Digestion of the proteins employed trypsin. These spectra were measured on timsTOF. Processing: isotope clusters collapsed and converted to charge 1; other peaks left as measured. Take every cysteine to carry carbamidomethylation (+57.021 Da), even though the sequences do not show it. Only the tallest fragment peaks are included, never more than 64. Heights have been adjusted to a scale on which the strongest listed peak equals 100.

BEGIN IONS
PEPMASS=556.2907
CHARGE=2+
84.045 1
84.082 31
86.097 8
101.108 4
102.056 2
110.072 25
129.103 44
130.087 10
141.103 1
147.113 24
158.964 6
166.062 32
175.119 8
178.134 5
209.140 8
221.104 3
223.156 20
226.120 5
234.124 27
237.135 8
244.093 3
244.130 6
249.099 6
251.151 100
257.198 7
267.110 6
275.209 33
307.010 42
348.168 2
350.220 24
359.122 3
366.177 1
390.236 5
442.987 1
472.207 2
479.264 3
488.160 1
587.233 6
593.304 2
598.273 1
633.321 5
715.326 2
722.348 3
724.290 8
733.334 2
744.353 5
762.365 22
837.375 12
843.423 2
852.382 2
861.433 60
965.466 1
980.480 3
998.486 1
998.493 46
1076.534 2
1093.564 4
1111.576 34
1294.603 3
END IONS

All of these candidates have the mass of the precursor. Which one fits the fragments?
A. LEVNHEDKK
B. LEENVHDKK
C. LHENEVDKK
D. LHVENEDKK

D = LHVENEDKK.

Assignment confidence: very strong
Assigned peaks: 84.045 -> immonium E-H2O | 84.082 -> immonium K-NH3 | 86.097 -> immonium L/I | 101.108 -> immonium K | 102.056 -> immonium E | 110.072 -> immonium H | 129.103 -> y1-H2O | 130.087 -> y1-NH3 | 147.113 -> y1 | 209.140 -> internal-HV-CO | 223.156 -> a2 | 237.135 -> internal-HV | 244.093 -> internal-EN | 244.130 -> internal-DK | 251.151 -> b2 | 257.198 -> y2-H2O | 275.209 -> y2 | 348.168 -> internal-HVE-H2O | 350.220 -> b3 | 359.122 -> internal-NED | 366.177 -> internal-HVE | 390.236 -> y3 | 472.207 -> internal-VENE | 479.264 -> b4 | 488.160 -> internal-ENED | 593.304 -> b5 | 633.321 -> y5 | 722.348 -> b6 | 744.353 -> y6-H2O | 762.365 -> y6 | 837.375 -> b7 | 843.423 -> y7-H2O | 861.433 -> y7 | 965.466 -> b8 | 980.480 -> y8-H2O | 998.493 -> y8 | 1111.576 -> p